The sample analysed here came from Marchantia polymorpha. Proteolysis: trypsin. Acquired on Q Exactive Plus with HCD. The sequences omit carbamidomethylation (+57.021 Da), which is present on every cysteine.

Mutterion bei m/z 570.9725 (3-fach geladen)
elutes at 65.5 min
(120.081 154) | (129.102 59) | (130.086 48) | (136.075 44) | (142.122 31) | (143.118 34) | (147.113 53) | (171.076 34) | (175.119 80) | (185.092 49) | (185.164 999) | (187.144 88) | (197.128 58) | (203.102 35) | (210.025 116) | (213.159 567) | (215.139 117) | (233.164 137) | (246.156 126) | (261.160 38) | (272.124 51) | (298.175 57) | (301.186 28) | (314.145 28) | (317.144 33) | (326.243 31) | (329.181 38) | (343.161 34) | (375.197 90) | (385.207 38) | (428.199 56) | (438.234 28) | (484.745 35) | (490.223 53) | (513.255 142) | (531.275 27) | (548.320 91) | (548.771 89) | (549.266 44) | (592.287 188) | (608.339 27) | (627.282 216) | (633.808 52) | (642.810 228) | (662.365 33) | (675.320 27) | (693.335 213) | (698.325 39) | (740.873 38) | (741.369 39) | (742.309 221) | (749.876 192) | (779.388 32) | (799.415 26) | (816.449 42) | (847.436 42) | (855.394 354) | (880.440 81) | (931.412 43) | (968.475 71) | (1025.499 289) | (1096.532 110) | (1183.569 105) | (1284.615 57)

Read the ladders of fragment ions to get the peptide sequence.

Converting the precursor at m/z 570.9725 (3+) to neutral mass gives 1709.896 Da.

For the y series, read from the C-terminus and start from water plus a proton (19.018):
y1 175.119: +156.101 = R
y2 246.156: +71.037 = A
y3 375.197: +129.041 = E
y4 490.223: +115.026 = D
y5 627.282: +137.059 = H
y6 742.309: +115.027 = D
y7 855.394: +113.085 = L/I
y8 968.475: +113.081 = L/I
y9 1025.499: +57.024 = G
y10 1096.532: +71.033 = A
y11 1183.569: +87.037 = S
y12 1284.615: +101.046 = T
From: last y ion; to: whole peptide (MH+); difference: 426.29 = residues left unassigned

b fragments, read from the N-terminus, starting with one proton (1.007):
b2 213.159: +212.152 = possibly L/I + V (order not shown)
b3 326.243: +113.084 = L/I

Joining the ladders at b 326.243 and y 1284.615: 101.05 = T

From these steps alone: <212.152>LTTSAGLLDHDEAR. Mass does not tell L from I, so L stands for either.

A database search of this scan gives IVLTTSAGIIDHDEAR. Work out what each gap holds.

The gap of 212.152 is IV, calculated 212.152.
The peptide's calculated mass is 1709.895 Da.

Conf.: 0.99
Fragment matches: 175.119 y1, 185.092 internal TT-H2O, 185.164 a2, 187.144 internal LT-CO, 197.128 internal LT-H2O, 203.102 internal TT, 213.159 b2, 215.139 internal LT, 246.156 y2, 314.145 y5++, 317.144 internal TSAG, 326.243 b3, 329.181 internal SAGI, 375.197 y3, 428.199 y7++, 484.745 y8++, 490.223 y4, 513.255 y9++, 548.771 y10++, 592.287 y11++, 627.282 y5, 633.808 y12-H2O++, 642.810 y12++, 693.335 y13++, 740.873 y14-H2O++, 741.369 y14-NH3++, 742.309 y6, 749.876 y14++, 799.415 y15++, 855.394 y7, 968.475 y8, 1025.499 y9, 1096.532 y10, 1183.569 y11, 1284.615 y12